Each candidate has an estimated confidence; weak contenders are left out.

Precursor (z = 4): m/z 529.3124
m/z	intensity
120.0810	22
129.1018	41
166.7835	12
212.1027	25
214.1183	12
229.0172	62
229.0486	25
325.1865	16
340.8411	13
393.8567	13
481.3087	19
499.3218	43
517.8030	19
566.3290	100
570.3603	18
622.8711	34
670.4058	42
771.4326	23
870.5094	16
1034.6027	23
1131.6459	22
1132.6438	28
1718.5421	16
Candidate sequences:
#1 KGVTIASGGVLPNIHPELLAK, probability 90%
Modified residues: none | Chemical formula: C96H164N26O27 | Theoretical neutral mass: 2113.2259 Da | Share of listed intensity explained: 75% | Backbone bonds with an ion: 7 of 20 | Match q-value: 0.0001 | Source protein: Core histone macro-H2A.1 (MACROH2A1, O75367) | Species: Homo sapiens | Precursor neutral mass: 2113.220 Da | Order not fixed by the main ion series: K1-I5, S7-G9, N13-H15, P16-K21
Labelled peaks:
- 129.1018: y1-18
- 212.1027: internal-PN
- 214.1183: internal-GGV
- 325.1865: internal-LPN
- 481.3087: b5-18
- 499.3218: b5
- 517.8030: y9(2+)
- 566.3290: y10(2+)
- 570.3603: b6
- 622.8711: y11(2+)
- 670.4058: y6
- 771.4326: b9
- 870.5094: b10
- 1034.6027: y9
- 1131.6459: y10
- 1132.6438: y10 isotope

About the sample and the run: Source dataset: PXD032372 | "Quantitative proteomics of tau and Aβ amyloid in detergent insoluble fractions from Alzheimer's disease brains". The sample under study is from Homo sapiens. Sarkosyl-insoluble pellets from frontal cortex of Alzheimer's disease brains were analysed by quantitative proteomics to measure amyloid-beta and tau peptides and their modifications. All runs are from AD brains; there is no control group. The sample: material: frontal cortex; clinical group: Alzheimer's disease. The proteins underwent Lys-N digestion. Mass spectrometer Orbitrap Eclipse, fragmentation HCD.